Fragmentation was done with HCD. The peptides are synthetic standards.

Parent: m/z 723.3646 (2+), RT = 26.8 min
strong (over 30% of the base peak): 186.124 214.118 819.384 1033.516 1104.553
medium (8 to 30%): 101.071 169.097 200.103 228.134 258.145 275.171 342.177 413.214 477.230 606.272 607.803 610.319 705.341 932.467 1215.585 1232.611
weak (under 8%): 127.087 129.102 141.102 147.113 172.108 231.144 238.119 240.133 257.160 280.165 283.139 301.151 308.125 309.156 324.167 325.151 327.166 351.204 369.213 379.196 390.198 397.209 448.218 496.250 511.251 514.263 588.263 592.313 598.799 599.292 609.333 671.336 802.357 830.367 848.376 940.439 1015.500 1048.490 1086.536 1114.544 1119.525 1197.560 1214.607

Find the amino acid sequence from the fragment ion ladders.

Precursor (2+) at m/z 723.3646: neutral mass 1444.715 Da.

y series, read from the C-terminus, starting from water plus a proton (19.018):
y1 147.113: +128.095 = K
y2 275.171: +128.058 = Q
y3 390.198: +115.027 = D
y4 477.230: +87.032 = S
y5 606.272: +129.042 = E
y6 705.341: +99.069 = V
y7 819.384: +114.043 = N
y8 932.467: +113.083 = L/I
y9 1033.516: +101.049 = T
y10 1104.553: +71.037 = A
y11 1232.611: +128.058 = Q
The gap from the last y ion to the whole peptide (MH+) is 213.11, which corresponds to tentatively G + R, or N + V, order unknown

The b ladder begins at 1.007 (a proton) and is read from the N-terminus:
b2 214.118: +213.111 = tentatively G + R, or N + V, order unknown
b3 342.177: +128.059 = Q
b4 413.214: +71.037 = A
b5 514.263: +101.049 = T

The steps fix (213.111 Da)QATLNVESDQK, where a mass stands for residues that they leave open. L = Leu or Ile.

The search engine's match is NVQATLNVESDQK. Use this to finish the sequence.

213.111 Da is NV, whose residues add up to 213.111.
The peptide's calculated mass is 1444.716 Da.

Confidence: near certain, 99%
Fragment matches:
y1 147.113
y2 275.171
y3 390.198
y4 477.230
y5 606.272
y6 705.341
y7 819.384
y8 932.467
y9 1033.516
y10 1104.553
y11 1232.611
b2 214.118
b3 342.177
b4 413.214
b5 514.263
y1-H2O 129.102
y2-H2O 257.160
y2-NH3 258.145
y5-H2O 588.263
y7-NH3 802.357
y9-H2O 1015.500
y10-H2O 1086.536
y11-H2O 1214.607
y11-NH3 1215.585
y11-H2O++ 607.803
b3-H2O 324.167
b3-NH3 325.151
b5-H2O 496.250
b6-H2O 609.333
b6-NH3 610.319
a2 186.124
int. QA-CO 172.108
int. QA 200.103
int. VQ 228.134
int. QAT-H2O 283.139
int. QAT 301.151
Imm-Q 101.071